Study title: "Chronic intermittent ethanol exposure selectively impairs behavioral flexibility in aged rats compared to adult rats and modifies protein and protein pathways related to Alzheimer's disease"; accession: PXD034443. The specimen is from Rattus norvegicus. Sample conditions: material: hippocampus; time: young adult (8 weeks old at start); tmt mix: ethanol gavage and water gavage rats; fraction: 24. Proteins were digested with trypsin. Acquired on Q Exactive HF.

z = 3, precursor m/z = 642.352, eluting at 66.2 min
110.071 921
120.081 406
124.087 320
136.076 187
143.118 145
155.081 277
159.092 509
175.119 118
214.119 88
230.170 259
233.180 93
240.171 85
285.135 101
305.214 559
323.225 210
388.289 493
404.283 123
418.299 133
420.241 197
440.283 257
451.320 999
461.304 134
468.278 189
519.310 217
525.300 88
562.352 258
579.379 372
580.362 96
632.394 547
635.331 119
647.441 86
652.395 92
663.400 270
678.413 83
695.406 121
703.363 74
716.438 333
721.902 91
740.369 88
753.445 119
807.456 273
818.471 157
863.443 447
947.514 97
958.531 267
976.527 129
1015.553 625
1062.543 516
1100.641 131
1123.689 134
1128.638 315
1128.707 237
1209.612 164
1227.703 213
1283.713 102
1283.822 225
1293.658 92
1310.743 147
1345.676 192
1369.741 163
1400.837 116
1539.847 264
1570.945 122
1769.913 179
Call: (tmtpro)-DVLWEDFHQK(tmtpro)
Certainty: near certain
Modified residues: a TMTpro tag on the N-terminus and a TMTpro tag on K10
Elemental formula: C77[13C]14H135N17[15N]4O24
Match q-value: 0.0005
Protein match: Amphiphysin (Amph, O08838)
Protein positions: 103-112
Species: Rattus norvegicus
Observed mass: 1924.034 Da
Residues the ladder does not order: none
Interpreted peaks: y1 +K(tmtpro) = 451.320, y2 +Q = 579.379, y3 +H = 716.438, y7 = 1293.658, b1 +(tmtpro)-D = 420.241, b2 +V = 519.310, b3 +L = 632.394, b4 +W = 818.471, b5 +E = 947.514, b6 +D = 1062.543, b7 +F = 1209.612, y2-NH3 = 562.352, Imm-H = 110.071, Imm-F = 120.081, Imm-W = 159.092, intact tag = 305.214